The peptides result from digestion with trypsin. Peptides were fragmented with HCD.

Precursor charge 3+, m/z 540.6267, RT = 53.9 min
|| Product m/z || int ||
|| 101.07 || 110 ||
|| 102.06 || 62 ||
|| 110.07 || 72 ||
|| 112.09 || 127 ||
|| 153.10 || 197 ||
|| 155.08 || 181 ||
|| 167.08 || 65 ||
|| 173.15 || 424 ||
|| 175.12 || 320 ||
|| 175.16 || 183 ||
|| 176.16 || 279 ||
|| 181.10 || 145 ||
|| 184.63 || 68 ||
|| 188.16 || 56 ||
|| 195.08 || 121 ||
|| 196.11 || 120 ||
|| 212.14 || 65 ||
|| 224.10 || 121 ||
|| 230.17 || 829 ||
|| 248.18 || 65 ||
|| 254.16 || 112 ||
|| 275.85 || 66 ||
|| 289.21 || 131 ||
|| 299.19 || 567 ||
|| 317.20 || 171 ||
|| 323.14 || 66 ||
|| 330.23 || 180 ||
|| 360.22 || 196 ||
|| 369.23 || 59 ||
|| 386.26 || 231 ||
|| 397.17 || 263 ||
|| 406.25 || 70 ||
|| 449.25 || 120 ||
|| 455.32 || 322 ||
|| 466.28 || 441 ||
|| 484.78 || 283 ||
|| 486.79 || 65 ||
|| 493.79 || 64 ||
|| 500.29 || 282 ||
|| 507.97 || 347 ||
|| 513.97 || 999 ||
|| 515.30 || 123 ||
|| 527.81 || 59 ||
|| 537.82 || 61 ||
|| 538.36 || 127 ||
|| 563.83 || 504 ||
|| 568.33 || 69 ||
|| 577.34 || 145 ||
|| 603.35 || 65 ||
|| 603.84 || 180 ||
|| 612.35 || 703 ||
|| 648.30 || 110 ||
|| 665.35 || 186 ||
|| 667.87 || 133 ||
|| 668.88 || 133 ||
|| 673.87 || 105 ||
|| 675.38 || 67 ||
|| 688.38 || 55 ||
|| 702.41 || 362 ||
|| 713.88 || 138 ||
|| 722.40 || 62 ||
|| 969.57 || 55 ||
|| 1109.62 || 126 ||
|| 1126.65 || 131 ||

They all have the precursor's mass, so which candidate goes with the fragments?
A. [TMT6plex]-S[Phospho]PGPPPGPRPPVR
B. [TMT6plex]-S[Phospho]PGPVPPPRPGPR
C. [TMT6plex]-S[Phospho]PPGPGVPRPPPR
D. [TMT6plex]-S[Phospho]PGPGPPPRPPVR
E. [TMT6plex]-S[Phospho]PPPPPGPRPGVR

Answer: C ([TMT6plex]-S[Phospho]PPGPGVPRPPPR). For the b and y ions, the match counts are 7 for A, 7 for B, 11 for C, 7 for D and 6 for E.

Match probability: 0.99
Annotation: 175.12: y(1); 369.23: y(3); 466.28: y(4); 360.22: y(6)^2; 486.79: y(9)^2; 515.30: y(10)^2; 1126.65: y(11); 563.83: y(11)^2; 612.35: y(12)^2; 397.17: b(1); 648.30: b(4); 254.16: y(2)-H2O; 449.25: y(4)-NH3; 702.41: y(6)-NH3; 1109.62: y(11)-NH3; 603.84: y(12)-NH3^2; 577.34: b(10)-H3PO4^2; 507.97: p-H3PO4^3; 112.09: Imm-R-NH3; 230.17: cleaved tag